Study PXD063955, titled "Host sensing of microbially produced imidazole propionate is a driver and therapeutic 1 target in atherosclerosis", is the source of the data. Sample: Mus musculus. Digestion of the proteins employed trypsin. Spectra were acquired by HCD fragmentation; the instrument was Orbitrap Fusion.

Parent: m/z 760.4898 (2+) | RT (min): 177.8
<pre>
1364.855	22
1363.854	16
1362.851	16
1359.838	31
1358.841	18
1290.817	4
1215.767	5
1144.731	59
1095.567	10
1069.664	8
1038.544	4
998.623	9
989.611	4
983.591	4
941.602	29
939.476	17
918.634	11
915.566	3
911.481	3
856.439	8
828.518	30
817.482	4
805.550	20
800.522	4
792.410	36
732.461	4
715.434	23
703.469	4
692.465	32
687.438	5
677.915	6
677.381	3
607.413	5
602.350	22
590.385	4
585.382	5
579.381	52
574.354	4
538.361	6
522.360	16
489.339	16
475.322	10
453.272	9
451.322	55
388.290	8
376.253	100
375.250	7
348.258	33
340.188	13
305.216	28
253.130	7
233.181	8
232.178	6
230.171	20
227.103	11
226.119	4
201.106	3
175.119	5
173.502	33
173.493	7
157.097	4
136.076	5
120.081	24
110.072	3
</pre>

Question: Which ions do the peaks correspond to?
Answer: internal PE at 227.103, whole tag at 305.216, internal PEL at 340.188, a1+ at 348.258, b1+ at 376.253, y1+ at 451.322, internal PELL at 453.272, y2+ at 522.360, a3+ at 574.354, y3+ at 579.381, b3+ at 602.350, a4+ at 687.438, y4+ at 692.465, b4+ at 715.434, a5+ at 800.522, y5+ at 805.550, b5+ at 828.518, y6+ at 918.634, b6+ at 941.602, b7+ at 998.623, b8+ at 1069.664, y8+ at 1144.731

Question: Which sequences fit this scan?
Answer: [+304.2071]-APELLLGAK[+304.2071]
Est. probability: 0.99

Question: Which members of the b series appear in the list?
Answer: b1, b3, b4, b5, b6, b7 and b8.

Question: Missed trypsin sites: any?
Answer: None.

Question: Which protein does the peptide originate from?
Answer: Cyclin-dependent kinase 11B (Cdk11b, P24788), residues 594 to 602.